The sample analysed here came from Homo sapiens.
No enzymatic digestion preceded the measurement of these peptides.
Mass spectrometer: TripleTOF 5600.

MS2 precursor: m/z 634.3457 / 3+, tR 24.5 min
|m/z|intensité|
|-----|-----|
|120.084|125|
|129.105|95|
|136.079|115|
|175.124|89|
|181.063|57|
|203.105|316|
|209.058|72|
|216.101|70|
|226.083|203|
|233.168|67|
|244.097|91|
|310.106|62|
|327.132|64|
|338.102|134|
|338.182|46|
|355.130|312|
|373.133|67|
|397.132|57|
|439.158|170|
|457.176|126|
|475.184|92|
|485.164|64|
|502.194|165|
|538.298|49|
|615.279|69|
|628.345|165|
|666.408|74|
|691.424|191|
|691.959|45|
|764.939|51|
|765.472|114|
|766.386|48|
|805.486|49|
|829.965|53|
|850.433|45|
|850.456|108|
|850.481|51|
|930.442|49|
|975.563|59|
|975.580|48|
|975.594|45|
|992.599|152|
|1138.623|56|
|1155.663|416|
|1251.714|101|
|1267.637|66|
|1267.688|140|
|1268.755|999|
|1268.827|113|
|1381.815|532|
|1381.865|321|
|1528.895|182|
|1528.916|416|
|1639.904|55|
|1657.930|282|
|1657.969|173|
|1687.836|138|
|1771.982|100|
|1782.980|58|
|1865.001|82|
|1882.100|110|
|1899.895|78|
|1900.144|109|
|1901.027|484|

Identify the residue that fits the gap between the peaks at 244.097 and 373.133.
Gap of 129.036 observed, consistent with residue mass 129.043 for glutamate (E).

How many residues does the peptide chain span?
Number of residues: 15.

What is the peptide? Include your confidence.
ENEFILYAVRKSIYR 0.99

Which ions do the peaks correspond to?
175.124 [y_1] | 338.182 [y_2] | 538.298 [y_4] | 666.408 [y_5] | 992.599 [y_8] | 1155.663 [y_9] | 1268.755 [y_10] | 1381.815 [y_11] | 691.424 [y_11++] | 1528.895 [y_12] | 764.939 [y_12++] | 1657.930 [y_13] | 1771.982 [y_14] | 244.097 [b_2] | 373.133 [b_3] | 805.486 [y_6-NH3] | 975.580 [y_8-NH3] | 1138.623 [y_9-NH3] | 1251.714 [y_10-NH3] | 1639.904 [y_13-H2O] | 226.083 [b_2-H2O] | 355.130 [b_3-H2O] | 502.194 [b_4-H2O] | 615.279 [b_5-H2O] | 216.101 [a_2] | 628.345 [p-H2O+++] | 1901.027 [p]

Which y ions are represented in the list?
y1, y2, y4, y5, y8, y9, y10, y11, y12, y13 and y14.

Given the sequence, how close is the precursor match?
theoretical_mz=634.3475; error=-2.8 ppm.

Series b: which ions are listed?
b2 and b3.

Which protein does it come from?
Sortilin-related receptor (SORL1, Q92673), residues 757 to 771.